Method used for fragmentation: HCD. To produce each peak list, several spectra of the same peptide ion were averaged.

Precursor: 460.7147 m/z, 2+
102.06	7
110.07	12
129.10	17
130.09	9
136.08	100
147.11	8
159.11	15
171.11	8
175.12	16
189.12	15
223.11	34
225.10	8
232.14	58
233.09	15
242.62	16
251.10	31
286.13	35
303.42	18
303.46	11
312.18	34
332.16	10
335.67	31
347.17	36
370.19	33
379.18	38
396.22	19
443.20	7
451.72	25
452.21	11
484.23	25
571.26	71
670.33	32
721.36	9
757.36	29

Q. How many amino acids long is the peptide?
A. Length: 8 residues.

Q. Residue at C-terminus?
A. Arginine [R].

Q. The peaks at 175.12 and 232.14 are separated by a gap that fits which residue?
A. gap=57.02; residue=glycine (G); residue mass=57.02

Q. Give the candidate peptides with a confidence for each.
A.
1) YSVSHN[Deamidated]GR - 99%

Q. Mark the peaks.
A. immonium H at 110.07, immonium Y at 136.08, y1 at 175.12, a2 at 223.11, int(SH) at 225.10, y2 at 232.14, b2-H2O at 233.09, y4++ at 242.62, b2 at 251.10, y5++ at 286.13, b3-H2O at 332.16, y6++ at 335.67, y3 at 347.17, y7++ at 379.18, y4 at 484.23, y5 at 571.26, y6 at 670.33, y7 at 757.36